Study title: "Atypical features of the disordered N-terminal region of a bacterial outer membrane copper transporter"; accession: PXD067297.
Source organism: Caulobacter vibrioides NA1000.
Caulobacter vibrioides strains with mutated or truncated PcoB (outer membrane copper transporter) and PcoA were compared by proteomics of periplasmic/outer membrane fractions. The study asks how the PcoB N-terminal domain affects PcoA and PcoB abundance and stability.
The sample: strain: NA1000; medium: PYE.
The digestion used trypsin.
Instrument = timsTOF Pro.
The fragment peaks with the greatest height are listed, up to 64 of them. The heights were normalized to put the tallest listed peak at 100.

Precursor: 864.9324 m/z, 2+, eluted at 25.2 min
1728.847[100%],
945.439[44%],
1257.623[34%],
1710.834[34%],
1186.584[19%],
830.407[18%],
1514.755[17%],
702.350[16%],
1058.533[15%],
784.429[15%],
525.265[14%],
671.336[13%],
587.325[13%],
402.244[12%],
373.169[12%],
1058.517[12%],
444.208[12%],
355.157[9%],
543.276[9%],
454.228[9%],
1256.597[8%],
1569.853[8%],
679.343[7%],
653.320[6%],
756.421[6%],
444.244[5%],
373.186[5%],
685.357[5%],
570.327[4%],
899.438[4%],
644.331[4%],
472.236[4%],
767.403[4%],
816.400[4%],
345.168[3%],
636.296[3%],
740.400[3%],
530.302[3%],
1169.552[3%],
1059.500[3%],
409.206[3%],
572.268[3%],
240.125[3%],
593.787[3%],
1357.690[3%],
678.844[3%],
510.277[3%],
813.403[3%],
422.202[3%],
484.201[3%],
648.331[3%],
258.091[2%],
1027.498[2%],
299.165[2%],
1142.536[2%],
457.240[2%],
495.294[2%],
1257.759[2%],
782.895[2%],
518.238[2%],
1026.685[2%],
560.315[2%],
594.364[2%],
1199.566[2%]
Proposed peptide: DNQLSIIADGDNRQGL - very low, 35% / DNQLSIIDAGDNRQGL - very low, 10% / something unlisted - low, 55%
Interpreted peaks (top candidate):
y5: 587.325
b6-18: 653.320
b6: 671.336
y6: 702.350
a7: 756.421
b7-17: 767.403
b7: 784.429
y9: 945.439
b10: 1027.498
y10: 1058.517
b11: 1142.536
b12: 1256.597
prec: 1728.847